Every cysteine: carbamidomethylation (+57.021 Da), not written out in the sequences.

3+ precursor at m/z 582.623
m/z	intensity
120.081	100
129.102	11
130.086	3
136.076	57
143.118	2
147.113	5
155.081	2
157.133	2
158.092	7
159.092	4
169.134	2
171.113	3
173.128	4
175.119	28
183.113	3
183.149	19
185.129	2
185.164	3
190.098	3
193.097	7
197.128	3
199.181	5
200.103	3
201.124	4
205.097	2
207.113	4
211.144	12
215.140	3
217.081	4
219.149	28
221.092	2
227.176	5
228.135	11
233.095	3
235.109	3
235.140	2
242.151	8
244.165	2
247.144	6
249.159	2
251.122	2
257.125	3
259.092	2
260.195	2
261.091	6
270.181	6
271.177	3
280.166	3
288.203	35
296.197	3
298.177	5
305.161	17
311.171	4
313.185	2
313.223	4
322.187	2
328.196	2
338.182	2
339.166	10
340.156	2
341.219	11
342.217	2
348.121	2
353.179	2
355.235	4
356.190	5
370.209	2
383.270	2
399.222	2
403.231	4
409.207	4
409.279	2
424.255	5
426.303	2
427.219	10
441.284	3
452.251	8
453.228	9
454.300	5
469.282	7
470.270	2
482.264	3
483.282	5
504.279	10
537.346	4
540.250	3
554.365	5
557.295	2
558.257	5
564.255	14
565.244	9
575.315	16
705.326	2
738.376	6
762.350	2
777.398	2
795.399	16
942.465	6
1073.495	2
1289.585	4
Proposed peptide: FVPLSEMFGYATDLR (confidence 99%)
PTMs: none; Monoisotopic mass: 1744.8494 Da; Matched intensity: 62%; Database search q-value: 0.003; Peptide ends: one end was not made by the enzyme; Residues the ladder does not order: F1-V2, P3-L4, S5-E6
Peaks accounted for: 120.081 = immonium F | 136.076 = immonium Y | 158.092 = y1-NH3 | 169.134 = internal VP-CO | 173.128 = internal LS-CO | 175.119 = y1 | 183.113 = internal LS-H2O | 183.149 = internal PL-CO | 193.097 = internal GY-CO | 197.128 = internal VP | 201.124 = internal LS | 205.097 = internal FG | 207.113 = internal YA-CO | 211.144 = internal PL | 217.081 = internal SE | 219.149 = a2 | 221.092 = internal GY | 233.095 = internal EM-CO | 235.109 = internal YA | 247.144 = b2 | 261.091 = internal EM | 271.177 = y2-NH3 | 280.166 = internal PLS-H2O | 288.203 = y2 | 298.177 = internal PLS | 348.121 = internal SEM | 403.231 = y3 | 427.219 = internal PLSE | 504.279 = y4 | 558.257 = internal PLSEM | 575.315 = y5 | 705.326 = internal PLSEMF | 738.376 = y6 | 777.398 = y7-H2O | 795.399 = y7 | 942.465 = y8 | 1073.495 = y9 | 1289.585 = y11

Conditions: Digestion protease: trypsin. Spectra were recorded on Q Exactive HF using HCD fragmentation.